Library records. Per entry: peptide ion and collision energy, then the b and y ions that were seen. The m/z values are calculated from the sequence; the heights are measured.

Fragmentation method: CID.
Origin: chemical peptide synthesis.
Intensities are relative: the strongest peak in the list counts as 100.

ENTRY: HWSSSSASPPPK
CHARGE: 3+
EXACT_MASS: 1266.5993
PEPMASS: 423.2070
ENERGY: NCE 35
(411.178 100) (b3) | (438.271 16) (y4) | (525.303 12) (y5) |
(415.675 11) (b8 2+) | (372.159 6) (b7 2+) | (263.155 4) (y5 2+) |
(342.190 4) (y7 2+) | (596.340 4) (y6) | (219.639 3) (y4 2+) |
(585.242 3) (b5) | (743.311 3) (b7) | (298.674 2) (y6 2+) |
(341.218 2) (y3) | (672.274 2) (b6) | (385.706 1) (y8 2+) |
(498.210 1) (b4) | (683.372 1) (y7)

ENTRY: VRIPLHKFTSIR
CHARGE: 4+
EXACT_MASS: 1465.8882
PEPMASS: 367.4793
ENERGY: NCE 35
(444.756 100) (y7 2+) | (358.732 61) (b6 2+) | (256.177 25) (b2) |
(375.235 19) (y3) | (233.660 16) (b4 2+) | (296.840 15) (y7 3+) |
(288.203 14) (y2) | (376.227 13) (y6 2+) | (501.298 13) (y8 2+) |
(422.779 11) (b7 2+) | (369.261 10) (b3) | (239.490 9) (b6 3+) |
(579.398 9) (b5) | (623.351 9) (y5) | (175.119 6) (y1) |
(476.283 6) (y4) | (331.212 5) (b8 3+) | (456.614 5) (y11 3+) |
(496.314 5) (b8 2+) | (549.825 5) (y9 2+) | (185.134 3) (b3 2+) |
(251.154 3) (y6 3+) | (290.202 3) (b5 2+) | (466.314 3) (b4) |
(751.446 3) (y6) | (312.179 2) (y5 2+) | (404.580 2) (y10 3+) |
(590.353 2) (b10 2+) | (188.121 1) (y3 2+) | (282.189 1) (b7 3+) |
(334.535 1) (y8 3+) | (393.905 1) (b10 3+) | (431.599 1) (b11 3+) |
(546.837 1) (b9 2+) | (606.367 1) (y10 2+) | (716.457 1) (b6)

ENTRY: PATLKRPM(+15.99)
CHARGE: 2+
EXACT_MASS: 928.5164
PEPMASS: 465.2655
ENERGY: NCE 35
(381.221 100) (y6 2+) | (547.302 71) (y4) | (761.434 46) (y6) |
(416.739 41) (y7 2+) | (419.207 40) (y3) | (166.053 35) (y1) |
(263.106 34) (y2) | (383.229 34) (b4) | (660.386 31) (y5) |
(667.425 30) (b6) | (270.145 24) (b3) | (764.478 22) (b7) |
(169.097 17) (b2) | (334.216 9) (b6 2+) | (511.324 9) (b5) |
(832.471 6) (y7) | (330.697 3) (y5 2+) | (274.155 1) (y4 2+)

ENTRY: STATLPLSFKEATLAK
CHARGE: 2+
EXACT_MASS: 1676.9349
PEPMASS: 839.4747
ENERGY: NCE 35
(1204.694 100) (y11) | (602.850 19) (y11 2+) | (709.916 9) (y13 2+) |
(745.435 8) (y14 2+) | (994.557 8) (y9) | (907.525 6) (y8) |
(1317.778 5) (y12) | (632.361 4) (y6) | (659.392 4) (y12 2+) |
(1107.641 4) (y10) | (361.172 3) (b4) | (474.256 3) (b5) |
(503.319 3) (y5) | (760.456 3) (y7) | (795.959 3) (y15 2+) |
(1175.631 3) (b11) | (432.282 2) (y4) | (1246.668 2) (b12) |
(1418.825 2) (y13) | (1460.800 2) (b14) | (1531.837 2) (b15) |
(554.324 1) (y10 2+) | (623.838 1) (b12 2+) | (674.361 1) (b13 2+) |
(684.393 1) (b7) | (1347.715 1) (b13)

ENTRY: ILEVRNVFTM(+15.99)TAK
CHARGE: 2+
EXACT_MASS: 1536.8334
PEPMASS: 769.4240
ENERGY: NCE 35
(591.819 100) (y10 2+) | (971.567 67) (b8) | (714.349 33) (y6) |
(824.499 33) (b7) | (1072.615 33) (b9) | (1391.735 33) (b12) |
(567.281 17) (y5) | (611.388 17) (b5) | (656.340 17) (y11 2+) |
(725.430 17) (b6) | (1320.698 17) (b11)

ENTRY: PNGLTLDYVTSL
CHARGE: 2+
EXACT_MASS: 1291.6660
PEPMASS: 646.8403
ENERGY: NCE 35
(973.499 100) (b9) | (596.340 91) (b6) | (697.340 75) (y6) |
(582.313 74) (y5) | (711.367 55) (b7) | (874.430 53) (b8) |
(1074.547 39) (b10) | (320.182 31) (y3) | (419.250 28) (y4) |
(911.472 19) (y8) | (810.424 18) (y7) | (483.256 17) (b5) |
(219.134 13) (y2) | (1161.579 11) (b11) | (382.208 10) (b4) |
(269.124 2) (b3) | (212.103 1) (b2)

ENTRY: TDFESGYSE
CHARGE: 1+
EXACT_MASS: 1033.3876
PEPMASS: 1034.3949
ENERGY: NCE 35
(800.310 100) (b7) | (887.342 50) (b8) | (671.252 14) (y6) |
(542.209 11) (y5) | (818.320 9) (y7) | (637.246 7) (b6) |
(580.225 4) (b5) | (364.150 2) (b3) | (493.193 2) (b4)

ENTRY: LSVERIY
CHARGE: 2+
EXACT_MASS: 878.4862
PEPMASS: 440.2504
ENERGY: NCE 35
(679.377 100) (y5) | (580.309 43) (y4) | (698.420 42) (b6) |
(201.123 35) (b2) | (340.192 29) (y5 2+) | (766.409 28) (y6) |
(182.081 23) (y1) | (451.266 11) (y3) | (349.713 6) (b6 2+) |
(585.336 6) (b5) | (295.165 4) (y2) | (429.234 4) (b4) |
(383.708 3) (y6 2+) | (300.192 2) (b3) | (293.171 1) (b5 2+)

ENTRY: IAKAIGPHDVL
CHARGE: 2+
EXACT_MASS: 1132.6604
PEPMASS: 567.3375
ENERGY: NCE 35
(501.790 100) (b10 2+) | (637.330 39) (y6) | (452.256 38) (b9 2+) |
(497.345 34) (b5) | (821.452 22) (y8) | (475.277 21) (y9 2+) |
(510.795 17) (y10 2+) | (750.414 14) (y7) | (384.261 11) (b4) |
(554.366 7) (b6) | (949.547 7) (y9) | (580.309 6) (y5) |
(788.478 6) (b8) | (903.505 6) (b9) | (313.223 5) (b3) |
(483.256 5) (y4) | (185.128 2) (b2) | (231.170 2) (y2) |
(394.742 2) (b8 2+) | (651.419 2) (b7) | (1002.573 2) (b10) |
(1020.584 2) (y10) | (411.229 1) (y8 2+)

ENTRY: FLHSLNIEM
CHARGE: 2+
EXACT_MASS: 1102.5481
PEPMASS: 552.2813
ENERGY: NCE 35
(477.756 100) (b8 2+) | (954.504 86) (b8) | (825.462 76) (b7) |
(261.160 37) (b2) | (279.101 18) (y2) | (712.378 15) (b6) |
(598.335 14) (b5) | (485.251 11) (b4) | (506.228 10) (y4) |
(243.129 9) (b4 2+) | (413.235 9) (b7 2+) | (392.185 7) (y3) |
(398.219 5) (b3) | (356.692 2) (b6 2+) | (422.205 2) (y7 2+) |
(478.747 2) (y8 2+) | (706.344 2) (y6) | (843.403 2) (y7)